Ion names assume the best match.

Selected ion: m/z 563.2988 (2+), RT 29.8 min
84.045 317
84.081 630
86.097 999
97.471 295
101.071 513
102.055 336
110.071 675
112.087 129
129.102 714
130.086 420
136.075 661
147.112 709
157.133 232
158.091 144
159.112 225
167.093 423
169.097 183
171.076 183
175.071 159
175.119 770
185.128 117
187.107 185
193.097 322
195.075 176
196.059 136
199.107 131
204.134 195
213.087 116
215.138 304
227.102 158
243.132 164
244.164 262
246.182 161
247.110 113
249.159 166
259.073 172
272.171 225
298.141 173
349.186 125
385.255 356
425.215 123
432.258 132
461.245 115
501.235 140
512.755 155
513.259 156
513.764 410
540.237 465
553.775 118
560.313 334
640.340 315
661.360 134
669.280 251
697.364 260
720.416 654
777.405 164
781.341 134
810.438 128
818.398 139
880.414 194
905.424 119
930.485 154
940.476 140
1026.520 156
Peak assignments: y1 +K (147.112); y2 +V (246.182); y5 +H[+57.0215]QE (697.364); y5²⁺ (349.186); y6 +L (810.438); y8 +SE (1026.520); y8²⁺ (513.764); b2 +VS (187.107); b7 (880.414); y1-H2O (129.102); y1-NH3 (130.086); y7-H2O²⁺ (461.245); b2-H2O (169.097); b3-H2O (298.141); a2 (159.112); imm(E-H2O) (84.045); imm(K-NH3) (84.081); imm(L/I) (86.097); imm(Q) (101.071); imm(E) (102.055); imm(H) (110.071)
Candidate: VSELH[+57.0215]QEVK (prob. 0.40); alternatively VSELHQE[+57.0215]VK (prob. 0.30)
Measured neutral mass: 1124.583 Da

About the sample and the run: The sample was obtained from Mus musculus. Recorded for this sample: genotype: wild type. The digesting enzyme was trypsin. These are HCD spectra acquired on Q Exactive Plus.